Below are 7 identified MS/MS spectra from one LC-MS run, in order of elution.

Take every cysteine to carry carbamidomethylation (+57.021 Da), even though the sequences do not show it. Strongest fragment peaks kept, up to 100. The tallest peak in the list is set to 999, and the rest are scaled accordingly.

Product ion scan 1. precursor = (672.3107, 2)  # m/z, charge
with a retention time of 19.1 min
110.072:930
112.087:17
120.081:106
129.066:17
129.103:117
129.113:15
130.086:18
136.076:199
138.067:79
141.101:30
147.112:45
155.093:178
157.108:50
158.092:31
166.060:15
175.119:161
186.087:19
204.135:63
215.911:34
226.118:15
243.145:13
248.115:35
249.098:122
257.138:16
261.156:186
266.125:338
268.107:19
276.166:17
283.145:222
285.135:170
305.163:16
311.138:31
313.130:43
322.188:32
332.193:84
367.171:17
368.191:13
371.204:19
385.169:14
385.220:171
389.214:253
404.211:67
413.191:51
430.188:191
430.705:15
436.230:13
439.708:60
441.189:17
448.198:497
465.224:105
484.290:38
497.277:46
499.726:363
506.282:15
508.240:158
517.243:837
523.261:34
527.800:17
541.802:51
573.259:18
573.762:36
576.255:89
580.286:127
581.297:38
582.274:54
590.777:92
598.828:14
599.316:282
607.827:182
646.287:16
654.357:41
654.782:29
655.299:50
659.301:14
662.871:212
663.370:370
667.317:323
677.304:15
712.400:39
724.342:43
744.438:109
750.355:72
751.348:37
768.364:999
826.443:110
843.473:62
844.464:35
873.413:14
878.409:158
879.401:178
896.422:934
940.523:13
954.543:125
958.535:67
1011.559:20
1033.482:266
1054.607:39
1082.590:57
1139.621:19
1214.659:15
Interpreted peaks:
mz,ion
175.119,y1+ +R
322.188,y2+ +F
436.230,y3+ +N
523.261,y4+ +S
580.286,y5+ +G
667.317,y6+ +S
768.364,y7+ +T
896.422,y8+ +Q
1033.482,y9+ +H
517.243,y9++
590.777,y10++ +F
311.138,b2+ +YF
448.198,b3+ +H
576.255,b4+ +Q
677.304,b5+ +T
157.108,y1-H2O+
158.092,y1-NH3+
305.163,y2-NH3+
750.355,y7-H2O+
878.409,y8-H2O+
879.401,y8-NH3+
439.708,y8-H2O++
508.240,y9-H2O++
430.188,b3-H2O+
659.301,b5-H2O+
283.145,a2+
257.138,internal FH-CO
266.125,internal HQ
285.135,internal FH
367.171,internal HQT
413.191,internal FHQ
110.072,Imm-H
112.087,Imm-R-NH3
120.081,Imm-F
129.113,Imm-R
136.076,Imm-Y
Rank 1: YFHQTSGSNFR
Reliability: very high
Alternative assignments: none in contention
Protein's organism: Frankia alni
Residues whose order the peaks leave open: none
Probable second peptide in the scan: RIDVDLNKGAGGK (2+, m/z 671.88): y1+ 147.112, y2+ 204.135, y3+ 261.156, y4+ 332.193, b3+ 385.220, y5+ 389.214, b4+ 484.290, b5+ 599.316, b6+ 712.400, y8+ 744.438, b7+ 826.443, b8+ 954.543, y10+ 958.535, b9+ 1011.559, b10+ 1082.590, b11+ 1139.621

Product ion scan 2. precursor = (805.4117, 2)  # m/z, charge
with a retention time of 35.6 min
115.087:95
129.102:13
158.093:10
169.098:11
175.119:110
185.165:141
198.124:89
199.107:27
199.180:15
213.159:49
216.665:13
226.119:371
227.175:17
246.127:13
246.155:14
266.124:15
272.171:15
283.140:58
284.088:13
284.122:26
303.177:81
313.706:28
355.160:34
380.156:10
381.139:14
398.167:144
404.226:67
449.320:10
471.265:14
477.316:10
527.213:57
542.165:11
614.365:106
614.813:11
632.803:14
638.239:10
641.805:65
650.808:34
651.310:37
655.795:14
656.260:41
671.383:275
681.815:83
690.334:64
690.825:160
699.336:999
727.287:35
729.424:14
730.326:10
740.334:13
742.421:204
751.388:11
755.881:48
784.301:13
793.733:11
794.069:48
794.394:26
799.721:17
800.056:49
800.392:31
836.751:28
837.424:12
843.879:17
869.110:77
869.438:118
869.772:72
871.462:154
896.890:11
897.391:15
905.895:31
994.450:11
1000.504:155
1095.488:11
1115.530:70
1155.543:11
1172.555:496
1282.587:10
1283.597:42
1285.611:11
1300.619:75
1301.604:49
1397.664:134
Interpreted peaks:
mz,ion
175.119,y1+ +R
246.155,y2+ +A
303.177,y3+ +G
404.226,y4+ +T
614.365,y6+ +PL
671.383,y7+ +G
742.421,y8+ +A
871.462,y9+ +E
1000.504,y10+ +E
1115.530,y11+ +D
1172.555,y12+ +G
1300.619,y13+ +Q
650.808,y13++
1397.664,y14+ +P
699.336,y14++
755.881,y15++ +L
213.159,b2+ +VL
158.093,y1-NH3+
1155.543,y12-NH3+
1282.587,y13-H2O+
1283.597,y13-NH3+
641.805,y13-H2O++
690.334,y14-H2O++
690.825,y14-NH3++
185.165,a2+
198.124,internal PQ-CO
226.119,internal PQ
283.140,internal PQG
355.160,internal EAGP
398.167,internal PQGD
527.213,internal PQGDE
651.310,y13++ iso1
Rank 1: VLPQGDEEAGPLTGAR
Reliability: very high
Alternative assignments: none in contention
Protein's organism: Frankia alni
Residues whose order the peaks leave open: P11-L12

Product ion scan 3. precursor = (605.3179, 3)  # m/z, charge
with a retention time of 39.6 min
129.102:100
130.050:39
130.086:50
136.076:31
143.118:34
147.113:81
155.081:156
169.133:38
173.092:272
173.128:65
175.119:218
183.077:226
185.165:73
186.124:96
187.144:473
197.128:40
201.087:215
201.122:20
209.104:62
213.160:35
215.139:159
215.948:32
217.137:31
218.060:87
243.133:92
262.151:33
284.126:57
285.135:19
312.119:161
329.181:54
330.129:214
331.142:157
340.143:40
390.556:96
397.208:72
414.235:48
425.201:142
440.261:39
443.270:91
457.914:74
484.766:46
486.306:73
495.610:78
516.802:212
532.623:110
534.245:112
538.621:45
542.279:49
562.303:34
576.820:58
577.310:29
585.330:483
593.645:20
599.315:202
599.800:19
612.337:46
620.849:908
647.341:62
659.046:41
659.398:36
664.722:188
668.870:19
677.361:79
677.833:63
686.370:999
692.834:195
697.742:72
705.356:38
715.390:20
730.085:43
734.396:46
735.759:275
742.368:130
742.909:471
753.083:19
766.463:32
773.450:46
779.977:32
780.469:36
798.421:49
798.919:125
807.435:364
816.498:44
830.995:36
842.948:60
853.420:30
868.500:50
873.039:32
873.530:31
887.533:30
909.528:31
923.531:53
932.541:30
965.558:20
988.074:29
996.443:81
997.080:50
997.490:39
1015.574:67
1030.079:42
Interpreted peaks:
mz,ion
175.119,y1+ +R
486.306,y4+ +PTL
443.270,y8++
516.802,y9++ +F
585.330,y10++ +H
620.849,y11++ +A
686.370,y12++ +M
742.909,y13++ +L
495.610,y13+++
807.435,y14++ +E
538.621,y14+++
842.948,y15++ +A
562.303,y15+++
201.087,b2+ +EA
330.129,b3+ +E
186.124,y3-H2O++
868.500,y8-NH3+
1015.574,y9-NH3+
576.820,y10-NH3++
612.337,y11-NH3++
677.361,y12-H2O++
734.396,y13-NH3++
798.421,y14-H2O++
798.919,y14-NH3++
183.077,b2-H2O+
312.119,b3-H2O+
425.201,b4-H2O+
173.092,a2+
599.315,prec-H2O+++
187.144,internal TL-CO
197.128,internal TL-H2O
209.104,internal AH
215.139,internal TL
243.133,internal EL
285.135,internal HF
340.143,internal MAH
440.261,internal VSRP
Rank 1: EAELMAHFGVSRPTLR
Reliability: very high
Alternative assignments: none in contention
Protein's organism: Frankia alni
Residues whose order the peaks leave open: G9-R12, P13-L15

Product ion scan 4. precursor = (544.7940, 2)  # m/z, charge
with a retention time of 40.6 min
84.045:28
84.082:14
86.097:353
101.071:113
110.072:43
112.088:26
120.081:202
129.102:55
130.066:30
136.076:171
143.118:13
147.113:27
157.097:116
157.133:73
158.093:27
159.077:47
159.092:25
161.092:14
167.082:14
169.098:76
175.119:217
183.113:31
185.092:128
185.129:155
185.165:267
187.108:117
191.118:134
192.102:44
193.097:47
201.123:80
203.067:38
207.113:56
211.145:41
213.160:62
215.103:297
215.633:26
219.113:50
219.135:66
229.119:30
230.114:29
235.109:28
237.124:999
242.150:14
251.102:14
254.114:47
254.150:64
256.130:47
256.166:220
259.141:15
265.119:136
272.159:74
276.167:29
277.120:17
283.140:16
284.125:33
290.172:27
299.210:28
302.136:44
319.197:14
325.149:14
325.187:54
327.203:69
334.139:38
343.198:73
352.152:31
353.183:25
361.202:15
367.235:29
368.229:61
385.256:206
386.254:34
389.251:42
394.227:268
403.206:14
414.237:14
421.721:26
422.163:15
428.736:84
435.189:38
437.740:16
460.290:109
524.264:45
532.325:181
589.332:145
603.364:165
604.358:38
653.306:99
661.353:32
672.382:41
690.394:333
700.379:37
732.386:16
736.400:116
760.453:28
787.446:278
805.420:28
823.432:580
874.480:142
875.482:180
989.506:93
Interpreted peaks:
mz,ion
175.119,y1+ +R
385.256,y3+ +PL
532.325,y4+ +F
603.364,y5+ +A
690.394,y6+ +S
787.446,y7+ +P
394.227,y7++
874.480,y8+ +S
437.740,y8++
989.506,y9+ +D
215.103,b2+ +VD
302.136,b3+ +S
158.093,y1-NH3+
368.229,y3-NH3+
672.382,y6-H2O+
428.736,y8-H2O++
284.125,b3-H2O+
187.108,a2+
256.130,internal PSA
86.097,Imm-L/I
112.088,Imm-R-NH3
120.081,Imm-F
Rank 1: VDSPSAFPLR
Reliability: high
Alternative assignments: none in contention
Protein's organism: Frankia alni
Residues whose order the peaks leave open: P8-L9
Probable second peptide in the scan: TYSFEAITR (2+, m/z 544.27): b2+ 265.119, y2+ 276.167, b3+ 352.152, y3+ 389.251, y4+ 460.290, y5+ 589.332, y6+ 736.400, y7+ 823.432

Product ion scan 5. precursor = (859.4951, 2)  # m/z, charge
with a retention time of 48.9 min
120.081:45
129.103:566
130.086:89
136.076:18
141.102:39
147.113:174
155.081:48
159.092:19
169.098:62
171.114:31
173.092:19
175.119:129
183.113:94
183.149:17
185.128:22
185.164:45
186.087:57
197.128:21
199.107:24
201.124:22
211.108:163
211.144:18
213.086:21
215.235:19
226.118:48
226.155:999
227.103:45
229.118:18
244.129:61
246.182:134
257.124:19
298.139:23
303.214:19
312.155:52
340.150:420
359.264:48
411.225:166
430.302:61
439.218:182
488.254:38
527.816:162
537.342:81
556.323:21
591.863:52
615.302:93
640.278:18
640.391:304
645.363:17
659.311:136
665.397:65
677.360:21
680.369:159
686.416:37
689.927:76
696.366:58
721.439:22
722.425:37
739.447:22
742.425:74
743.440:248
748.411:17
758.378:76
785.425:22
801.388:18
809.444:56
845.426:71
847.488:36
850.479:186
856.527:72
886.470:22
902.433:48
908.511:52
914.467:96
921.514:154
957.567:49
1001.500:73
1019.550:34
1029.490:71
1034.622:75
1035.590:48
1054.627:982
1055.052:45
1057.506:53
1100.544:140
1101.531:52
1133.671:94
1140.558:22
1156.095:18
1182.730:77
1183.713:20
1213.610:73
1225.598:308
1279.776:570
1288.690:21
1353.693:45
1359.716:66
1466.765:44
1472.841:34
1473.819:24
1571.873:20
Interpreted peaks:
mz,ion
147.113,y1+ +K
246.182,y2+ +V
359.264,y3+ +L
430.302,y4+ +A
686.416,y7+ +AGQ
743.440,y8+ +G
856.527,y9+ +I
957.567,y10+ +T
1054.627,y11+ +P
527.816,y11++
1182.730,y12+ +K
591.863,y12++
1279.776,y13+ +P
640.391,y13++
689.927,y14++ +V
211.108,b2+ +[-17.0265]-QV
340.150,b3+ +E
439.218,b4+ +V
1288.690,b13+
1359.716,b14+ +A
680.369,b14++
1571.873,b16+ +LV
129.103,y1-H2O+
130.086,y1-NH3+
183.113,a2+
312.155,a3+
411.225,a4+
185.128,internal AL
186.087,internal GQ
197.128,internal VP
199.107,internal PT
201.124,internal VE-CO
226.155,internal PK
229.118,internal VE
257.124,internal AGQ
537.342,internal PKPTI
Rank 1: [-17.0265]-QVEVPKPTIGAGQALVK
Reliability: very high
Alternative assignments: none in contention
Protein's organism: Frankia alni
Residues whose order the peaks leave open: Q1-V2, A11-Q13
Probable second peptide in the scan: LGPAMATGNTVVLKPAPDTPWNATR (3+, m/z 860.12): b2+ 171.114, y1+ 175.119, y7+ 845.426, y9+ 1057.506, y11+ 1225.598, y12+ 1353.693

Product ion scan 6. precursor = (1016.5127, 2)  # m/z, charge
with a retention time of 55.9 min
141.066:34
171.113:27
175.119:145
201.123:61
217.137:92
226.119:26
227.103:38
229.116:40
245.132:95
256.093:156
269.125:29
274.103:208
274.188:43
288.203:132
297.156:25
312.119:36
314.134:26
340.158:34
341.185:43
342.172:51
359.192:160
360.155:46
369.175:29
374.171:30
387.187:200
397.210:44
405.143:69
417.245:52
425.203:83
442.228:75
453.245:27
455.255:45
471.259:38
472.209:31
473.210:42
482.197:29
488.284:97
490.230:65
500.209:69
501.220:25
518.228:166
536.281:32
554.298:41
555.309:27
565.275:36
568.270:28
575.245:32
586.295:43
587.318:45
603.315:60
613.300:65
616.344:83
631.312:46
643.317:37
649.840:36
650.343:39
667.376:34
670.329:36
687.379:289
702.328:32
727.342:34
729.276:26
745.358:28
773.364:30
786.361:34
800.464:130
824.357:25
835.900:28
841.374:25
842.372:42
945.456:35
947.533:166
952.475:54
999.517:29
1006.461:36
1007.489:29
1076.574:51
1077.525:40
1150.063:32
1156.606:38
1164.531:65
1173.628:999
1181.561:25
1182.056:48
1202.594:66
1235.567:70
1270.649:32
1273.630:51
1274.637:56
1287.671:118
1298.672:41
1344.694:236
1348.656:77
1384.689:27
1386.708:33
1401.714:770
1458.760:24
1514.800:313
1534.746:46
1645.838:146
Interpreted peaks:
mz,ion
175.119,y1+ +R
288.203,y2+ +L
417.245,y3+ +E
488.284,y4+ +A
616.344,y5+ +Q
687.379,y6+ +A
800.464,y7+ +I
947.533,y8+ +F
1076.574,y9+ +E
1173.628,y10+ +P
587.318,y10++
1287.671,y11+ +N
1344.694,y12+ +G
1401.714,y13+ +G
1514.800,y14+ +L
1645.838,y15+ +M
274.103,b3+ +GTD
387.187,b4+ +I
518.228,b5+ +M
631.312,b6+ +L
745.358,b8+ +GG
471.259,y4-NH3+
1156.606,y10-NH3+
1270.649,y11-NH3+
1384.689,y13-NH3+
141.066,b2-H2O+
256.093,b3-H2O+
369.175,b4-H2O+
613.300,b6-H2O+
670.329,b7-H2O+
727.342,b8-H2O+
842.372,b9-NH3+
359.192,a4+
490.230,a5+
603.315,a6+
171.113,internal LG
201.123,internal DI-CO
217.137,internal IM-CO
227.103,internal PE
229.116,internal DI
245.132,internal IM
269.125,internal GNP
374.171,internal PEF
442.228,internal QAEL
Rank 1: GTDIMLGGNPEFIAQAELR
Reliability: very high
Alternative assignments: none in contention
Protein's organism: Frankia alni
Residues whose order the peaks leave open: G1-D3

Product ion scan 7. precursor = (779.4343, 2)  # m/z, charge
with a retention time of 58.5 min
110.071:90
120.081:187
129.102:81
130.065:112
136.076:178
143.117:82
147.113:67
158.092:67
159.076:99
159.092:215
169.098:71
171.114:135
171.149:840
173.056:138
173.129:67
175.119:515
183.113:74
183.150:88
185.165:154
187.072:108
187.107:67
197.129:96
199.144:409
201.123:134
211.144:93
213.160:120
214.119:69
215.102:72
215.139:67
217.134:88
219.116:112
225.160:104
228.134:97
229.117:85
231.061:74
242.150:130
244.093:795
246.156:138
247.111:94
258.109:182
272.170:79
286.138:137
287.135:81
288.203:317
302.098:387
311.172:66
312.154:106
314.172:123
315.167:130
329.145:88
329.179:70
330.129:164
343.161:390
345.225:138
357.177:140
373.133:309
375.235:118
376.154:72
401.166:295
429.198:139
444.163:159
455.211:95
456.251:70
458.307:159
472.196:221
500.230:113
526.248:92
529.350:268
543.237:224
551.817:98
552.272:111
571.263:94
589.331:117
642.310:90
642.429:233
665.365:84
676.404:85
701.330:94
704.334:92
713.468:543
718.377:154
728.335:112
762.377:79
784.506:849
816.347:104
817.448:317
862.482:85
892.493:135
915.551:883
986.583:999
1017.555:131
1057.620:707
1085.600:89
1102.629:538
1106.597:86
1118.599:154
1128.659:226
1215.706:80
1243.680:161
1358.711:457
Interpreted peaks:
mz,ion
147.113,y1+ +K
552.272,y4+ +NQY
665.365,y5+ +L
892.493,y7+ +LN
1102.629,y9+ +PI
551.817,y9++
1215.706,y10+ +L
173.056,b2+ +DG
244.093,b3+ +A
343.161,b4+ +V
456.251,b5+ +L
129.102,y1-H2O+
762.377,y6-NH3+
1085.600,y9-NH3+
315.167,a4+
136.076,Imm-Y
Rank 1: DGAVLPILNLNQYK
Reliability: high
Alternative assignments: none in contention
Protein's organism: Frankia alni
Residues whose order the peaks leave open: D1-G2, P6-I7, L8-N9, N11-Y13
Probable second peptide in the scan: VVDDAAAMAALALVAR (2+, m/z 778.93): y1+ 175.119, b2+ 199.144, y2+ 246.156, b3+ 314.172, y3+ 345.225, b4+ 429.198, y4+ 458.307, y5+ 529.350, b7+ 642.310, y6+ 642.429, y7+ 713.468, y8+ 784.506, y9+ 915.551, y10+ 986.583, y11+ 1057.620, y12+ 1128.659, y13+ 1243.680, y14+ 1358.711

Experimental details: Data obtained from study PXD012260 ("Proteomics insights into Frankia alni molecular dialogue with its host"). Sample organism: Frankia alni ACN14a. The proteins were cleaved with trypsin. Spectrometer: Q Exactive.